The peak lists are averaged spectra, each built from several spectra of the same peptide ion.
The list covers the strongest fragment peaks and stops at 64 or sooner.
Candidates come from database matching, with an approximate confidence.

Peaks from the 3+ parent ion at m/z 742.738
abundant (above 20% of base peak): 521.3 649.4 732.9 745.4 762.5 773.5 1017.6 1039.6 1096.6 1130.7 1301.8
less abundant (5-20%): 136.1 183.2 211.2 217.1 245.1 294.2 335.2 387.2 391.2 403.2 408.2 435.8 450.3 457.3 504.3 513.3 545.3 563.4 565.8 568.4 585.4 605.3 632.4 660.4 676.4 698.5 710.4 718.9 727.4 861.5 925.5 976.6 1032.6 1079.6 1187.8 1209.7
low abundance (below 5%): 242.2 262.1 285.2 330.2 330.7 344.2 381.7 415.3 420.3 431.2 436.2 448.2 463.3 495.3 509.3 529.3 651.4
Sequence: LPPGPTPLPFIGNYLQLNM(ox)K
ID confidence: very likely, 95%
Monoisotopic mass: 2225.1918 Da
Intensity explained: 78%
Bonds covered: 14 of 19
Organism: Rattus norvegicus
Identified fragments:
136.1  imm. Y
211.2  b2
294.2  y2
381.7  y6^2
391.2  y3-NH3
408.2  y3
435.8  b9^2
463.3  y7^2
504.3  y4-NH3
509.3  b10^2
521.3  y4
545.3  b6-H2O
563.4  b6
565.8  b11^2
585.4  b12-H2O^2
605.3  y10^2
632.4  y5-NH3
649.4  y5
651.4  b13^2
660.4  b7
727.4  y12^2
732.9  b14^2
745.4  y6-NH3
762.5  y6
773.5  b8
925.5  y7
1017.6  b10
1039.6  y8
1079.6  y9-NH3
1096.6  y9
1130.7  b11
1187.8  b12
1209.7  y10
1301.8  b13

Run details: The specimen is from Rattus norvegicus. The fragmentation method was CID. Low-resolution MS/MS; allow 0.5 m/z on fragment masses.